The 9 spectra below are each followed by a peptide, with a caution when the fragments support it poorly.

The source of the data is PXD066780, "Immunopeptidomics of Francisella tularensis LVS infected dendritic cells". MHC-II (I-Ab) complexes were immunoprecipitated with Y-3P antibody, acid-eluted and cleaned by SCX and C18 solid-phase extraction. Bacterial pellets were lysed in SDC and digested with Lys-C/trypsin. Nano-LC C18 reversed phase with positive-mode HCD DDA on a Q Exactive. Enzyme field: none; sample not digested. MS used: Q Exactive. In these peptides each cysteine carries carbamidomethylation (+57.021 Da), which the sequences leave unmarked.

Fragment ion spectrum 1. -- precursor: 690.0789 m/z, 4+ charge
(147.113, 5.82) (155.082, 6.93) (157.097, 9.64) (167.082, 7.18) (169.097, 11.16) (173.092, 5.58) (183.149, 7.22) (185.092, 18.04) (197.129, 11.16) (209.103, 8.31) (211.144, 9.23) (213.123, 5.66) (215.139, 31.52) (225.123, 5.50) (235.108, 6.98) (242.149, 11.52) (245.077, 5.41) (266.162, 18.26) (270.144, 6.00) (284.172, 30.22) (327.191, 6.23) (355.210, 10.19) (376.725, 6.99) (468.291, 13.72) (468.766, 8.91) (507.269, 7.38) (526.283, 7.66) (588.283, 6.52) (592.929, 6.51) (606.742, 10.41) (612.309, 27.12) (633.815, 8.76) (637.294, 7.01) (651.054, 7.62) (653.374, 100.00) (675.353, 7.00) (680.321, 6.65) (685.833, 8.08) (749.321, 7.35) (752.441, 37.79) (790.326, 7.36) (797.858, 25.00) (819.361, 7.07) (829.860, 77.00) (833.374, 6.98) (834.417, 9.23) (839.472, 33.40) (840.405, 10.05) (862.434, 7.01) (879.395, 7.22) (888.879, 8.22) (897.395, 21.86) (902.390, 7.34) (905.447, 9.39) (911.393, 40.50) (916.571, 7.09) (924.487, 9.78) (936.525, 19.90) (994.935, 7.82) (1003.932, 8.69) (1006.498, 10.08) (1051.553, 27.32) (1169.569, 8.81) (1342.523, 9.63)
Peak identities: y1 = 147.113, y2 = 284.172, y3 = 355.210, y4 = 468.291, y6 = 653.374, y6^2 = 327.191, y7 = 752.441, y7^2 = 376.725, y8 = 839.472, y9 = 936.525, y9^2 = 468.766, b13^2 = 829.860, b14^2 = 911.393, y2-H2O = 266.162, b2-H2O = 225.123, b14-H2O^2 = 902.390, a2 = 215.139, internal-VG = 157.097, internal-PS-H2O = 167.082, internal-PS = 185.092, internal-AH = 209.103, internal-QL = 242.149, internal-ED = 245.077
Peptide matches:
1. LEDNM(+15.99)YKRSNEFDYPSVGQLAHK, probability 0.90

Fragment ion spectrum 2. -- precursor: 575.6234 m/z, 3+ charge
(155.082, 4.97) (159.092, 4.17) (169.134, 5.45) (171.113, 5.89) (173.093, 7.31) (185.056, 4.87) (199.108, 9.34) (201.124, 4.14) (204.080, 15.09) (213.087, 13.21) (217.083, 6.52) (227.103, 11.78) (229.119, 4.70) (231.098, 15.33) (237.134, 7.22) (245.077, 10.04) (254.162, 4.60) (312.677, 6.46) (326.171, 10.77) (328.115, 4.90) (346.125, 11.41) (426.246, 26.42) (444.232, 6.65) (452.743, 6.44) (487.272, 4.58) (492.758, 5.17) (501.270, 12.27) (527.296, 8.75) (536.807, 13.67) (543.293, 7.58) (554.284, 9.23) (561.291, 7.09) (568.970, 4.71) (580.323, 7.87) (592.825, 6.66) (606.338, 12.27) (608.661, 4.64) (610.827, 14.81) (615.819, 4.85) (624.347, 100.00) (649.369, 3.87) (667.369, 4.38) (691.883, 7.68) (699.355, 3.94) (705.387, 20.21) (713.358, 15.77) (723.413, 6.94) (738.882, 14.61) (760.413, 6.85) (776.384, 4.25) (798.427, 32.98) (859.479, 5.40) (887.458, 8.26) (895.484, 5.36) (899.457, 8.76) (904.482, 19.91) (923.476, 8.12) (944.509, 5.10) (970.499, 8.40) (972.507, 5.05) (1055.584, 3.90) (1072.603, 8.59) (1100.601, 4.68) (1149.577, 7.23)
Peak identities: b8 = 923.476, b10 = 1149.577, b13^2 = 738.882, y2-H2O = 231.098, y3-H2O = 346.125, y13-NH3^2 = 776.384, b8-CH4SO = 859.479, b11-H2O^2 = 615.819, a8 = 895.484
Peptide matches:
1. VGTKRYM(+15.99)APEVLDET, probability 0.60

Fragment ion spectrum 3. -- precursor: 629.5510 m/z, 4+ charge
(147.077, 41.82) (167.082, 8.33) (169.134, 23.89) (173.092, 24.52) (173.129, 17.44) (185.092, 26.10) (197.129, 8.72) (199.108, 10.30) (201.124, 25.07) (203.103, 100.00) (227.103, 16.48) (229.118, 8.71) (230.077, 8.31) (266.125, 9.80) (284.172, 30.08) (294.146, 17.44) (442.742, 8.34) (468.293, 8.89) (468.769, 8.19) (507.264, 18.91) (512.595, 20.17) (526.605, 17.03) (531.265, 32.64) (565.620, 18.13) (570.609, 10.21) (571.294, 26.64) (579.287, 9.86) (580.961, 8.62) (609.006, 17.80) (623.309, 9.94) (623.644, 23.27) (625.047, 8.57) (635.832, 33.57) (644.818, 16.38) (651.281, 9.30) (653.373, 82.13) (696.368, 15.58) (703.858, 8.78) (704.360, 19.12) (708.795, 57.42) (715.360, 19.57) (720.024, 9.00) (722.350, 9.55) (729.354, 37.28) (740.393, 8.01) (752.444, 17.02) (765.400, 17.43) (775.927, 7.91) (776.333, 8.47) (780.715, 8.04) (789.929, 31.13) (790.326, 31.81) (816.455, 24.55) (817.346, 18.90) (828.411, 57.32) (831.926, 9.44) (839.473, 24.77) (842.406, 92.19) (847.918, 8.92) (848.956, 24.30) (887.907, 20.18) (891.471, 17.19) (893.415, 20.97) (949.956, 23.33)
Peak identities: y2 = 284.172, y4 = 468.293, y6 = 653.373, y7 = 752.444, y8 = 839.473, y9^2 = 468.769, b2 = 230.077, b10^2 = 651.281, b11^2 = 708.795, b12^2 = 790.326, parent-H2O^4 = 625.047
Peptide matches:
1. DNM(+15.99)YKRSNEFDYPSVGQLAHK, probability 0.90

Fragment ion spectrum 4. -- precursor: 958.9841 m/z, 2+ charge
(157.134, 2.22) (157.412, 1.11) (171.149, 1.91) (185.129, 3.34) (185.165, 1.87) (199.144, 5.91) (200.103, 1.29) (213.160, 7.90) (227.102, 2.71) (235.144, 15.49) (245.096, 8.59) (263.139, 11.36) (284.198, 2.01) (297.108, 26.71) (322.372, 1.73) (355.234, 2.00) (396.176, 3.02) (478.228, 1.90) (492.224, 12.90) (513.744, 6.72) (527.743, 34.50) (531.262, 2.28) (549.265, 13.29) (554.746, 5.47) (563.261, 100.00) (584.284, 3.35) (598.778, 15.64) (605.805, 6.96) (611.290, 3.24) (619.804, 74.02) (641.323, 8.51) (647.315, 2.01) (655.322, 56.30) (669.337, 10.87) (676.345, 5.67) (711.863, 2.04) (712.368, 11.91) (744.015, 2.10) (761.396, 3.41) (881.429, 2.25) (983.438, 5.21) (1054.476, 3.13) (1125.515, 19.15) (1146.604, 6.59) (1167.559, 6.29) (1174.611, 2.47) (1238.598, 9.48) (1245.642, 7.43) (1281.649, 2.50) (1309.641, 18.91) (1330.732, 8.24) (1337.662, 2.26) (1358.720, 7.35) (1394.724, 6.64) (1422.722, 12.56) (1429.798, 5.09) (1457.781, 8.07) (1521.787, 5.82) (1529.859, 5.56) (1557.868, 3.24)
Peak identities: y2 = 297.108, y3 = 396.176, b2 = 185.129, b10 = 1167.559, b10^2 = 584.284, b11 = 1238.598, b11^2 = 619.804, b12 = 1309.641, b12^2 = 655.322, b13 = 1422.722, b13^2 = 711.863, b14 = 1521.787, b14^2 = 761.396, b11-NH3^2 = 611.290, b12-CH4SO = 1245.642, b13-CH4SO = 1358.720, b14-CH4SO = 1457.781, a2 = 157.134, a12 = 1281.649, a13 = 1394.724, internal-AIV = 284.198, internal-AAIV = 355.234
Peptide matches:
1. LAPM(+15.99)YYRGAQAAIVVYD, probability 0.90

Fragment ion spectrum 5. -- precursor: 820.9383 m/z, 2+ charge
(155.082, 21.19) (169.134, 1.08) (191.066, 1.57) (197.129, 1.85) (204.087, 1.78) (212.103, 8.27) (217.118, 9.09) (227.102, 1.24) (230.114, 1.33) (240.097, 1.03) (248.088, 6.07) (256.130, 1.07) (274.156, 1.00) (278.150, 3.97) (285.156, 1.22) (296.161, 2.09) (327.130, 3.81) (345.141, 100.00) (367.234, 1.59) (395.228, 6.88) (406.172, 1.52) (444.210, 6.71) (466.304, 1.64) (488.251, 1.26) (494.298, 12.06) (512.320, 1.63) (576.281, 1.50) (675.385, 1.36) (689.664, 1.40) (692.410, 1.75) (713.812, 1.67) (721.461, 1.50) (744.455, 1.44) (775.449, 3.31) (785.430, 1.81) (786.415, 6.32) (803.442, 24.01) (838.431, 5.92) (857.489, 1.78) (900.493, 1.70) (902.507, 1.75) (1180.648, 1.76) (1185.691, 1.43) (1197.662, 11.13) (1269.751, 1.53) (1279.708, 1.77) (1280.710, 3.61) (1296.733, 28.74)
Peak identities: y2 = 191.066, y3 = 248.088, y4 = 345.141, y5 = 444.210, y9 = 838.431, b5 = 512.320, b6 = 675.385, b7 = 803.442, b8 = 900.493, b11 = 1197.662, b12 = 1296.733, y4-H2O = 327.130, b7-H2O = 785.430, b7-NH3 = 786.415, b12-NH3 = 1279.708, a7 = 775.449, internal-PG = 155.082, internal-VP-CO = 169.134, internal-VP = 197.129, internal-PGG = 212.103, internal-PPT-H2O = 278.150, internal-GIN = 285.156, internal-PPT = 296.161, internal-PPTV = 395.228, internal-NYQ = 406.172, internal-PPTVV = 494.298
Peptide matches:
1. KVGINYQPPTVVPGGD, probability 0.99

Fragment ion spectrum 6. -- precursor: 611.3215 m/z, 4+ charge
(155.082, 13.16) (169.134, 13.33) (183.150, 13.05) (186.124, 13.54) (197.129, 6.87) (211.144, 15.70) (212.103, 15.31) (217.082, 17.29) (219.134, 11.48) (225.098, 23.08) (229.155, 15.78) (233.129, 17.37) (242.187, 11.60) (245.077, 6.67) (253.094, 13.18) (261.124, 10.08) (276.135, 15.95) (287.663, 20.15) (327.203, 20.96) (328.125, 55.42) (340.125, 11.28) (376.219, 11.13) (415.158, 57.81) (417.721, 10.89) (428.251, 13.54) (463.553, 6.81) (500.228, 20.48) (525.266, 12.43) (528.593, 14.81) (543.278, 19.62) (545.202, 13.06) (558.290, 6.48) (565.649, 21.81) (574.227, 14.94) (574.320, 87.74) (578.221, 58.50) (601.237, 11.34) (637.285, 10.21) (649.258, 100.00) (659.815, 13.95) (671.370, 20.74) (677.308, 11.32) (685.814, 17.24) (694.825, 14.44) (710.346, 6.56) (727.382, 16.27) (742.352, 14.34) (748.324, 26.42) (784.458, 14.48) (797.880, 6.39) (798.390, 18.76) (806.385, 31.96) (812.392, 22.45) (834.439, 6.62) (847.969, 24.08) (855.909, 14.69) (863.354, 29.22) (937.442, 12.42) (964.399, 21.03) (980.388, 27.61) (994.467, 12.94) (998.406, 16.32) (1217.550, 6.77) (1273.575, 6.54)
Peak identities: y3 = 328.125, y4 = 415.158, y5 = 578.221, y6 = 649.258, y7 = 748.324, y8 = 863.354, y9 = 964.399, y12 = 1217.550, b2 = 242.187, b5 = 543.278, b6 = 671.370, b7 = 784.458, b12^3 = 428.251, b16^2 = 847.969, b16^3 = 565.649, b5-H2O = 525.266, internal-SHD = 340.125
Peptide matches:
1. LKDEGKLLEAKGPVTDVAYSHDG, probability 0.99

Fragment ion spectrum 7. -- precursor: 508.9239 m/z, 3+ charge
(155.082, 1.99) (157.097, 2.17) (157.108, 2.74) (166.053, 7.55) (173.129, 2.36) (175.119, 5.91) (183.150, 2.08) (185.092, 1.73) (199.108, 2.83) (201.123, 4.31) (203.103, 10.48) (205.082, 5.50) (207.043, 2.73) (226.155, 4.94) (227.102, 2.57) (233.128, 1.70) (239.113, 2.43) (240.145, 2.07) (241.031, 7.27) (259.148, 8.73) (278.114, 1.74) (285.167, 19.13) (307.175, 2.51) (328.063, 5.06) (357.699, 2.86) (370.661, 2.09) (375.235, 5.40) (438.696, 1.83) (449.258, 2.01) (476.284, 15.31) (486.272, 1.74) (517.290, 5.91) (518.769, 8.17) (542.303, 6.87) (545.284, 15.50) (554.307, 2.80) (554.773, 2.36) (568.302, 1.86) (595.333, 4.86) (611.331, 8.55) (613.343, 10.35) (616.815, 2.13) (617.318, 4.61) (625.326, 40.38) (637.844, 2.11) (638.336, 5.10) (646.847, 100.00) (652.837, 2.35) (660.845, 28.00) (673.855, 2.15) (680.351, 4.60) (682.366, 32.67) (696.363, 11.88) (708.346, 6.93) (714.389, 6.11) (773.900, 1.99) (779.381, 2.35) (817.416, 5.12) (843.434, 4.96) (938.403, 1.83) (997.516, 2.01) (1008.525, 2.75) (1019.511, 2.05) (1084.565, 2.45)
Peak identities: y2 = 205.082, y8 = 817.416, b2 = 285.167, b4 = 545.284, b5 = 708.346, b6 = 779.381, b8^2 = 518.769, b9^2 = 568.302, b10^2 = 625.326, b11^2 = 660.845, b12^2 = 696.363, b8-NH3 = 1019.511, b10-NH3^2 = 616.815, a4 = 517.290, a5 = 680.351
Peptide matches:
1. RQPYYATRVNAAD, probability 0.99

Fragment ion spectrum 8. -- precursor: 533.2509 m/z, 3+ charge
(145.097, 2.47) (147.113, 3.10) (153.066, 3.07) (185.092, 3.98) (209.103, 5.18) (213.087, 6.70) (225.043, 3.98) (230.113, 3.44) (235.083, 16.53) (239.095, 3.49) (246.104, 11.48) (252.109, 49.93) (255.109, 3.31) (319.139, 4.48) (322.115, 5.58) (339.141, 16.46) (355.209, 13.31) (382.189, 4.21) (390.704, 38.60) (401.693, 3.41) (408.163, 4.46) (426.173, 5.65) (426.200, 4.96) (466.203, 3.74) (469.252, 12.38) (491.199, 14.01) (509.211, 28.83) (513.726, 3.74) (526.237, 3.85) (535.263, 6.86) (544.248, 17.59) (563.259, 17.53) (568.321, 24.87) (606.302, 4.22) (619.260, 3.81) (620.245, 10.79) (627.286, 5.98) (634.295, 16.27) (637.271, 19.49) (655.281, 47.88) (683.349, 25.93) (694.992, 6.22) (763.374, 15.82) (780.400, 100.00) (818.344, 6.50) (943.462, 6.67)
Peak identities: y1 = 147.113, y3 = 355.209, y4 = 469.252, y5 = 568.321, y6 = 683.349, y7 = 780.400, y7^2 = 390.704, y8 = 943.462, b2 = 252.109, b3 = 339.141, b4 = 426.173, b6 = 655.281, b7 = 818.344, y7-NH3 = 763.374, y7-NH3^2 = 382.189, b2-NH3 = 235.083, b3-NH3 = 322.115, b4-H2O = 408.163, b5-H2O = 509.211, b5-H2O^2 = 255.109, b6-H2O = 637.271, b6-H2O^2 = 319.139, a6 = 627.286, internal-PD-CO = 185.092, internal-HA = 209.103, internal-PD = 213.087, internal-TQ = 230.113, internal-PDVN = 426.200, internal-DVNH = 466.203, internal-PDVNH = 563.259, internal-PDVNHA = 634.295
Peptide matches:
1. NHSSTQYPDVNHAK, probability 0.99

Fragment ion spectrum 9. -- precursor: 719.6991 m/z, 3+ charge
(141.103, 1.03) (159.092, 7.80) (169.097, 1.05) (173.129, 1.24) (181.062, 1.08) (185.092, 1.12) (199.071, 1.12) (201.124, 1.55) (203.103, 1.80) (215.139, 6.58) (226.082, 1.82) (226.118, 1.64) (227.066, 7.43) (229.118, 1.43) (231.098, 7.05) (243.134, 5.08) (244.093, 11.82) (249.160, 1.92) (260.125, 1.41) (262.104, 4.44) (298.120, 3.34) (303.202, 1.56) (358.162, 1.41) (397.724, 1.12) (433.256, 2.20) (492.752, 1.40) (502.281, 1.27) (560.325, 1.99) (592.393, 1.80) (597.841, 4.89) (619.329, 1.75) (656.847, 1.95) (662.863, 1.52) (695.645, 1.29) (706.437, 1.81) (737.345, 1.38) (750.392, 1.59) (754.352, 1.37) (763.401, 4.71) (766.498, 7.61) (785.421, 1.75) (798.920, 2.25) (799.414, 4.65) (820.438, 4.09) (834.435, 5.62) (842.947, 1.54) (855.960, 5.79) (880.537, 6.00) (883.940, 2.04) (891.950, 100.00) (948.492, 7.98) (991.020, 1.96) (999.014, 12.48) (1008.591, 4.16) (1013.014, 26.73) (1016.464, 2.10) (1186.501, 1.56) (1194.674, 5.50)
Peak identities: y2 = 262.104, b3 = 433.256, b7^2 = 492.752, b10^2 = 656.847, b12^2 = 763.401, b13^2 = 798.920, b14^2 = 834.435, b15^2 = 891.950, b16^2 = 948.492, b17^2 = 1013.014, y2-H2O = 244.093, y3-NH3 = 358.162, a2 = 249.160, internal-DI-CO = 201.124, internal-IE-CO = 215.139, internal-QP = 226.118, internal-DI = 229.118, internal-IE = 243.134
Peptide matches:
1. YLRQPYYATRVNAADIEN, probability 0.99